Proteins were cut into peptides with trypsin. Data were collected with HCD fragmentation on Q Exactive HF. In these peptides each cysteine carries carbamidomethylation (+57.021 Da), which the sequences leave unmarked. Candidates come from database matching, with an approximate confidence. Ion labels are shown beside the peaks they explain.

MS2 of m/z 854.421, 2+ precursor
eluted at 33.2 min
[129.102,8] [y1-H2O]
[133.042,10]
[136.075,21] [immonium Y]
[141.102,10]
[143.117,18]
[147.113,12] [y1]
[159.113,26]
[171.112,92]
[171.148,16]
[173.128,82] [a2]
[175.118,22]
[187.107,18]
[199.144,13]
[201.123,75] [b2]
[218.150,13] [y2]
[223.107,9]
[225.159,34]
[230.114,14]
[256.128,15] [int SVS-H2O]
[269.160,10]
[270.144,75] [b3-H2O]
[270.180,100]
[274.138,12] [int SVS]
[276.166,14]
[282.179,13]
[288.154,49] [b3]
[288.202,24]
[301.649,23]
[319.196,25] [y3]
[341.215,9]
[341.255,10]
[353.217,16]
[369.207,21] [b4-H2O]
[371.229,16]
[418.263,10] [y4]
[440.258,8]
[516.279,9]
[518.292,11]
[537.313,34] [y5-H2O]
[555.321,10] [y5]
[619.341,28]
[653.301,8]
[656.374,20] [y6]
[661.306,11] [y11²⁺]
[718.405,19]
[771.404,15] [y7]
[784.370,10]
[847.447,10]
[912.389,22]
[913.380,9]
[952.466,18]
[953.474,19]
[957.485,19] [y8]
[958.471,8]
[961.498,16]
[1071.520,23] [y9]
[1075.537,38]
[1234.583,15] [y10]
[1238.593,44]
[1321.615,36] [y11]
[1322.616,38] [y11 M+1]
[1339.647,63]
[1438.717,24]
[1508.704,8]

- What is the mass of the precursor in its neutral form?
  (m/z − 1.00728) × 2 = 1706.827 Da.

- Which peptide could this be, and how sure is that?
  #1 SLSVSYNWDTHVTAK, probability 0.99

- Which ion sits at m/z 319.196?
  The ion y3 gives the peak at m/z 319.196; it corresponds to the last 3 residues (TAK), charge 1+.

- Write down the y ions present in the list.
  y1, y2, y3, y4, y5, y6, y7, y8, y9, y10 and y11.

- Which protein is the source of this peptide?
  Mucin-2 (Fcgbpl1, E9PVG8), residues 560 to 574.

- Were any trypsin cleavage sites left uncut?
  None present.